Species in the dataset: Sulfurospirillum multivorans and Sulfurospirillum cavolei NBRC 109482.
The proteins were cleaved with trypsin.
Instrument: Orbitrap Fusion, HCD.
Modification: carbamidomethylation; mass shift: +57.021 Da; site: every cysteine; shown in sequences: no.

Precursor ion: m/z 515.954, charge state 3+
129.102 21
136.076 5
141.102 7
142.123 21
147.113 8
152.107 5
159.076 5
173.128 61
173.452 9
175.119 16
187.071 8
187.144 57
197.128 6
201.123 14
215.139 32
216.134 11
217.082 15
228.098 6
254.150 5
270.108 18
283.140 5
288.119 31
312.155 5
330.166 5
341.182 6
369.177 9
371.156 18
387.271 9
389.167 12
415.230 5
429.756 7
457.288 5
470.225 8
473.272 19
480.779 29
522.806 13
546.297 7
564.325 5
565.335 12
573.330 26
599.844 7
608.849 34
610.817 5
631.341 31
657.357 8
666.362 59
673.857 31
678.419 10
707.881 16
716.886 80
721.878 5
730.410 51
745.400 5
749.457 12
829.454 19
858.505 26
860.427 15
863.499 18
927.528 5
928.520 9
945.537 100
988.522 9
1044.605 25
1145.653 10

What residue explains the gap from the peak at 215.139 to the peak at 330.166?
Peak-to-peak difference 115.027; matches aspartate (D), residue mass 115.027.

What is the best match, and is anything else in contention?
  ITDATVSKVDELVR (confidence 99%)

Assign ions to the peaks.
- int DA-CO, 159.076
- int TV-CO, 173.128
- y1, 175.119
- int DA, 187.071
- a2, 187.144
- b2-H2O, 197.128
- int TV, 201.123
- b2, 215.139
- int SK, 216.134
- int TD, 217.082
- int TDA-H2O, 270.108
- int TDA, 288.119
- b3-H2O, 312.155
- b3, 330.166
- y3, 387.271
- int TDAT, 389.167
- y7++, 429.756
- y8++, 473.272
- y9++, 522.806
- y10-H2O++, 564.325
- y10++, 573.330
- y11-H2O++, 599.844
- y11++, 608.849
- y5, 631.341
- y12-H2O++, 657.357
- y12++, 666.362
- y13-H2O++, 707.881
- y13++, 716.886
- y6, 730.410
- y7, 858.505
- y8-H2O, 927.528
- y8, 945.537
- y9, 1044.605
- y10, 1145.653

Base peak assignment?
The peak at m/z 945.537 is the ion y8, which here means the last 8 residues (SKVDELVR), charge 1+.

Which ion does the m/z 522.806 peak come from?
m/z 522.806 = y9++; the last 9 residues (VSKVDELVR), charge 2+.